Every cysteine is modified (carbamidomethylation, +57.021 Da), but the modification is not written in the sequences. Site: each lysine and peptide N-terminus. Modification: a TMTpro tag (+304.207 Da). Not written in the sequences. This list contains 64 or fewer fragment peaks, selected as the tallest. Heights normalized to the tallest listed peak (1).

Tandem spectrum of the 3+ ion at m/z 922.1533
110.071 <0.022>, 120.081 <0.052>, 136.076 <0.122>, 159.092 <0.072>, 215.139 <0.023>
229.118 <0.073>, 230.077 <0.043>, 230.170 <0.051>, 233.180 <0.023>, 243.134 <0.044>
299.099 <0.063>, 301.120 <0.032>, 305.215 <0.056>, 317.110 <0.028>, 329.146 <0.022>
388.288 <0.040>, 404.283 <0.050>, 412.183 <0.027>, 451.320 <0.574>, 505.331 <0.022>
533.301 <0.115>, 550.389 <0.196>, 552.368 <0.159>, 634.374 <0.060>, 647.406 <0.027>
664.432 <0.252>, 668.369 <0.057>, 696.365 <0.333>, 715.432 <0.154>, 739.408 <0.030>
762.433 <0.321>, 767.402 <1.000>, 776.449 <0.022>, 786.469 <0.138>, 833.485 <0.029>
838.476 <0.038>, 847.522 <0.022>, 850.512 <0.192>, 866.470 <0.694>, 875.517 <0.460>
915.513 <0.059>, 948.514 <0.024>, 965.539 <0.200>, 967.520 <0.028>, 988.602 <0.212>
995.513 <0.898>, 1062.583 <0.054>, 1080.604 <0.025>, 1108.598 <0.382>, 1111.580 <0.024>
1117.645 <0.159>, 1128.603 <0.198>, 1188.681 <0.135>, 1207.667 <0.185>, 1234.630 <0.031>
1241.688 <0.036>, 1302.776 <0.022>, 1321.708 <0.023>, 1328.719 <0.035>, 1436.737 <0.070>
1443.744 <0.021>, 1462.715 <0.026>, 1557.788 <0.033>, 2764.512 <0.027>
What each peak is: 451.320 y1 +K, 550.389 y2 +V, 664.432 y3 +N, 850.512 y4 +W, 965.539 y5 +D, 1128.603 y6 +Y, 1241.688 y7 +L, 1328.719 y8 +S, 1443.744 y9 +D, 1557.788 y10 +N, 533.301 b3 +GGN, 696.365 b4 +Y, 767.402 b5 +A, 866.470 b6 +V, 995.513 b7 +E, 1108.598 b8 +L, 1207.667 b9 +V, 1321.708 b10 +N, 1436.737 b11 +D, 647.406 y3-NH3, 833.485 y4-NH3, 948.514 y5-NH3, 1111.580 y6-NH3, 668.369 a4, 739.408 a5, 838.476 a6, 967.520 a7, 1080.604 a8, 215.139 internal EL-CO, 229.118 internal VE, 230.077 internal ND, 243.134 internal EL, 299.099 internal NDS-H2O, 317.110 internal NDS, 329.146 internal VND, 136.076 imm(Y), 159.092 imm(W), 305.215 tag ion
Interpretation: GGNYAVELVNDSLYDWNVK
Conf.: almost certain, 99%
Modified residues: only the fixed ones
Formula: C113[13C]14H192N26[15N]4O38
Theoretical neutral mass: 2763.4365 Da
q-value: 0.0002
Source protein: E2 ubiquitin-conjugating enzyme (Ube2q1, F7FI50)
Protein positions: 271-289
Organism: Rattus norvegicus
Order not fixed by the main ion series: G1-N3

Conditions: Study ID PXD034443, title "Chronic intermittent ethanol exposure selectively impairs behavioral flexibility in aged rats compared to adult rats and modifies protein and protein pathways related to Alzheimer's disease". Sample organism: Rattus norvegicus. Conditions of this sample: material: hippocampus; time: young adult (8 weeks old at start); tmt mix: ethanol gavage and water gavage rats; fraction: 2. The protease here was trypsin. Spectra were acquired on Q Exactive HF.